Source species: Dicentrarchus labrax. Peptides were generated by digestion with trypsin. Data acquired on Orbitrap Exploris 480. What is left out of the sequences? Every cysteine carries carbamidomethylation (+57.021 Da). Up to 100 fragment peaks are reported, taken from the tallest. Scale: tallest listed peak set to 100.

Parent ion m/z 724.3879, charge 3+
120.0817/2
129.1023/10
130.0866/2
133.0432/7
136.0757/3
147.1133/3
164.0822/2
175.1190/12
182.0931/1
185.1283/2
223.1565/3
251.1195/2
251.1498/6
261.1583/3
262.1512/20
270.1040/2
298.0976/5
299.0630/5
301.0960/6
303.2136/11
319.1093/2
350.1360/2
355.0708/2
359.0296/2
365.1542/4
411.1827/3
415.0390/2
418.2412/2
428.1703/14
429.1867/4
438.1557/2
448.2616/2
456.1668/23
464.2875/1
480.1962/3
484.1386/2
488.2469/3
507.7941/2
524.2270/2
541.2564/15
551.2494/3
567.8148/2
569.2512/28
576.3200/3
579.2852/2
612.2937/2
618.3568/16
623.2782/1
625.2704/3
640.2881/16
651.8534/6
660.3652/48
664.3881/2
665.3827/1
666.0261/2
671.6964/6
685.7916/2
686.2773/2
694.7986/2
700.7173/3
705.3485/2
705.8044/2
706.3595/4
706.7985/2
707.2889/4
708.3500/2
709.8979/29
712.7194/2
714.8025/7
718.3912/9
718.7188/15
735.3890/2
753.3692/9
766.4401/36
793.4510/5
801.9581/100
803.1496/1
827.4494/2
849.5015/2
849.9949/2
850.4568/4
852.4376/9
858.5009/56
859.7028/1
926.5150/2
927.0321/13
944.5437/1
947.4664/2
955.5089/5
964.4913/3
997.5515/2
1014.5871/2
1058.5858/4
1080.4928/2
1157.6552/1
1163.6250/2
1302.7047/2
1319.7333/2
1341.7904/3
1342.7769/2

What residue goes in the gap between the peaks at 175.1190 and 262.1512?
Subtraction gives 87.0322, which matches the residue mass of serine (S) (87.0320).

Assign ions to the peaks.
133.04: imm C(cam) | 175.12: y1 | 185.13: LA internal | 223.16: HL-CO internal | 251.15: HL internal | 262.15: y2 | 270.10: CH-CO internal | 298.10: CH internal | 301.10: b3-H2O | 319.11: b3 | 411.18: CHL internal | 428.17: a4 | 438.16: b4-H2O | 456.17: b4 | 488.25: y4 | 507.79: y9++ | 541.26: a5 | 569.25: b5 | 576.32: y10++ | 612.29: a6 | 618.36: y17+++ | 640.29: b6 | 651.85: y12-NH3++ | 660.37: y12++ | 671.70: y18+++ | 709.90: y13++ | 718.39: precursor-H2O+++ | 718.72: precursor-NH3+++ | 753.37: b7 | 766.44: y14++ | 793.45: y15-NH3++ | 801.96: y15++ | 849.50: y16-H2O++ | 849.99: y16-NH3++ | 852.44: b8 | 858.50: y16++ | 926.52: y8-NH3 | 927.03: y17++ | 955.51: b18++ | 997.55: y9-NH3 | 1302.70: y12-NH3

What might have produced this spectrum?
ASCHLALVPAHAVVTRPESR
ID confidence: 0.99
Other contenders: none